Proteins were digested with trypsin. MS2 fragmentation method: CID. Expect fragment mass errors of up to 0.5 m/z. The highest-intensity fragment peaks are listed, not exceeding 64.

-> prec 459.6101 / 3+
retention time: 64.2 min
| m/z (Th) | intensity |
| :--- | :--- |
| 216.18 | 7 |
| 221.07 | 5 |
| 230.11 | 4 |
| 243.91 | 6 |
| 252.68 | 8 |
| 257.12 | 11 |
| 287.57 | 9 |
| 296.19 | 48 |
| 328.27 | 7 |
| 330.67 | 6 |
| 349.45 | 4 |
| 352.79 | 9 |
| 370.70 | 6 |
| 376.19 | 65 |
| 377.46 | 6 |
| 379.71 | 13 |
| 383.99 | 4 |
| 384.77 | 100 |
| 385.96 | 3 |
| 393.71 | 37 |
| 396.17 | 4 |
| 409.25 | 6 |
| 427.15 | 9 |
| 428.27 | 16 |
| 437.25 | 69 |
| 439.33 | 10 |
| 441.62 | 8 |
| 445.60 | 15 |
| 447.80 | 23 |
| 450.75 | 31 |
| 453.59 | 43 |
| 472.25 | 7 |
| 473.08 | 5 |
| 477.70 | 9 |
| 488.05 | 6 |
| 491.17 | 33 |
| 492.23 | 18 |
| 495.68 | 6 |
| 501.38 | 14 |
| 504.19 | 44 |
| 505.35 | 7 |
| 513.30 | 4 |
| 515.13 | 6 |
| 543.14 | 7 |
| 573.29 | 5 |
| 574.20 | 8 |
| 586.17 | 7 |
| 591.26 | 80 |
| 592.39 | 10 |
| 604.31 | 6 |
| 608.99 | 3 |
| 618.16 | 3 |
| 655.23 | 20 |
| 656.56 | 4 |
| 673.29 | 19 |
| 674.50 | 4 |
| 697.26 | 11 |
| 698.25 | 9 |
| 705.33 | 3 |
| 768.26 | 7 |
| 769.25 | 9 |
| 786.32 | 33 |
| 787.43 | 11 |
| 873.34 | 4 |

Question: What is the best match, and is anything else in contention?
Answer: [+229.1629]-DLQSISQK[+229.1629] (firm)

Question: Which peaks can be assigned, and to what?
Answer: 376.19 y1 +K[+229.1629]; 504.19 y2 +Q; 252.68 y2++; 591.26 y3 +S; 296.19 y3++; 352.79 y4++ +I; 396.17 y5++ +S; 586.17 b3 +[+229.1629]-DLQ; 673.29 b4 +S; 786.32 b5 +I; 393.71 b5++; 873.34 b6 +S; 437.25 b6++; 501.38 b7++ +Q; 573.29 y3-H2O; 574.20 y3-NH3; 655.23 b4-H2O; 384.77 b5-H2O++; 428.27 b6-H2O++; 453.59 prec-H2O+++; 505.35 y2 M+1; 592.39 y3 M+1; 787.43 b5 M+1